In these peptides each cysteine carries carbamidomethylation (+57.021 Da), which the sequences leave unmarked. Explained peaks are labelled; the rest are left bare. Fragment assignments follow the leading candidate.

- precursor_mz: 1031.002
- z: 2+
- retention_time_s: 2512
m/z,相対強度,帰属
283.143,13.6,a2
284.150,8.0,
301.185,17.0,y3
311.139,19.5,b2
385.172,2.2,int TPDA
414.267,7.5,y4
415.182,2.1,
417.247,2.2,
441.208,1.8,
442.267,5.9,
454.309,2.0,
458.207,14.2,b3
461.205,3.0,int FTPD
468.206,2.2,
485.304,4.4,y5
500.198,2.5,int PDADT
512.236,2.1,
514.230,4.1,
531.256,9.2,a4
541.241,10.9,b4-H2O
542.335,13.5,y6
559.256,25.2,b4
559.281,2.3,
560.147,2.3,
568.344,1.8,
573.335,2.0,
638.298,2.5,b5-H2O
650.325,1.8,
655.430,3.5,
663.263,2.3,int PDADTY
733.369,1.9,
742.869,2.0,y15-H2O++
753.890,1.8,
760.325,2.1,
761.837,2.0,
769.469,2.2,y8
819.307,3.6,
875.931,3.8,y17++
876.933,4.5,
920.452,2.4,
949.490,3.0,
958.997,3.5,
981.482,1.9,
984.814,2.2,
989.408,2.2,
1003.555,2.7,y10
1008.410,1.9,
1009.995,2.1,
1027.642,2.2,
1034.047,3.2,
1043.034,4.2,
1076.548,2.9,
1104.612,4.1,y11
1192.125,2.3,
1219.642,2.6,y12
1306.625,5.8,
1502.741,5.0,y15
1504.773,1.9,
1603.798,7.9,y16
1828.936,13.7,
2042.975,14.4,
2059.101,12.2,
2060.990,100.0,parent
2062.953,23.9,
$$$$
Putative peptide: FYFTPDADTYANLGALPGK
Chance of being right: 99%
PTMs: none; Formula: C97H137N21O29; Monoisotopic mass: 2059.9891 Da; Explained intensity: 63%; Bonds covered: 11 of 18; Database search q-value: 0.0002; From protein: TonB dependent receptor (CCNA_02743, A0A0H3C9W4); Protein positions: 772-790; Organism: Caulobacter vibrioides; Observed mass: 2059.989 Da; Peptide ends: one end was not made by the enzyme; Order not fixed by the main ion series: F1-Y2, P5-A7, Y10-A11, N12-L13, P17-K19

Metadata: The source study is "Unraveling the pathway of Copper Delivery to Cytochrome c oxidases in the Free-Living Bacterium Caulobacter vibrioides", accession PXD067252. Source organism: Caulobacter vibrioides NA1000. Conditions of this sample: strain: NA1000; material: whole cells. The proteins were cleaved with trypsin. Source instrument: timsTOF Pro.